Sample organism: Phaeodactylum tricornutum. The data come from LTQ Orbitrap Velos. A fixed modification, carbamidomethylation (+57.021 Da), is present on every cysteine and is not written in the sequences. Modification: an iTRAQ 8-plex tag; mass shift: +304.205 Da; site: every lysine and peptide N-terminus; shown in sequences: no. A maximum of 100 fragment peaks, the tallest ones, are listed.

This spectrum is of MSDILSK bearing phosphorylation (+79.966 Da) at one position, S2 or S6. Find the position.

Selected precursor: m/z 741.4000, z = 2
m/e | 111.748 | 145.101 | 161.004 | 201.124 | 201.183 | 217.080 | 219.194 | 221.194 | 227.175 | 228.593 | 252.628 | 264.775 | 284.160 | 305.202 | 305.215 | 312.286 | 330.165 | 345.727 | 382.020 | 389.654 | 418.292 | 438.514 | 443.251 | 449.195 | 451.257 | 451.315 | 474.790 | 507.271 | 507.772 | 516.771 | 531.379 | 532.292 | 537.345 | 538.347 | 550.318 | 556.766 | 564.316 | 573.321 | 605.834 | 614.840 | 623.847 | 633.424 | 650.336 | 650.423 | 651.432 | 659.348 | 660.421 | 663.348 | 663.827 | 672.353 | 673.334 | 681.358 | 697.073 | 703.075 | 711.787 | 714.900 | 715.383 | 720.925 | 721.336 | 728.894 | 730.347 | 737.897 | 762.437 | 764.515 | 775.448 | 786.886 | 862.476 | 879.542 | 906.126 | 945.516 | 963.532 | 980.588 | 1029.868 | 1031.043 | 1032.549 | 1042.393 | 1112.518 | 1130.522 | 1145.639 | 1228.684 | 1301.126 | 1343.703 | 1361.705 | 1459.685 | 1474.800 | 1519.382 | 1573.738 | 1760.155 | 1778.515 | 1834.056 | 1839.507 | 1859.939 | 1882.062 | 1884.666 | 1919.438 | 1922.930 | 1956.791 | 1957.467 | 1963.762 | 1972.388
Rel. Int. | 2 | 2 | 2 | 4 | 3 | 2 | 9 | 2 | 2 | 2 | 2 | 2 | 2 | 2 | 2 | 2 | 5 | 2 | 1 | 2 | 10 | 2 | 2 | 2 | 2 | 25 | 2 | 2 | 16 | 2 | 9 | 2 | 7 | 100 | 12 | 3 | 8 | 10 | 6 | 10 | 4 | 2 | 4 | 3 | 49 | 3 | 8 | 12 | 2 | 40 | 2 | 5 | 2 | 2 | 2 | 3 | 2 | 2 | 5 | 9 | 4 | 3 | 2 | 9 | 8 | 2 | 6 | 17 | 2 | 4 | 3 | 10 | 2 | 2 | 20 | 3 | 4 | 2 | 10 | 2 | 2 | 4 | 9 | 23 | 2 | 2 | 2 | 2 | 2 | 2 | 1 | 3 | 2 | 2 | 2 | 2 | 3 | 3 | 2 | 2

Localized to S2: MS[Phospho]DILSK. The evidence from y_2 at 538.347, y_3 at 651.432 and y_5 at 879.542 fits S2 and not S6.

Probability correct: 99%
Fragment assignments:
mz,ion
451.315,y_1
538.347,y_2
651.432,y_3
764.515,y_4
879.542,y_5
633.424,y_3-H2O
474.790,y_6-H3PO4²⁺
305.215,intact tag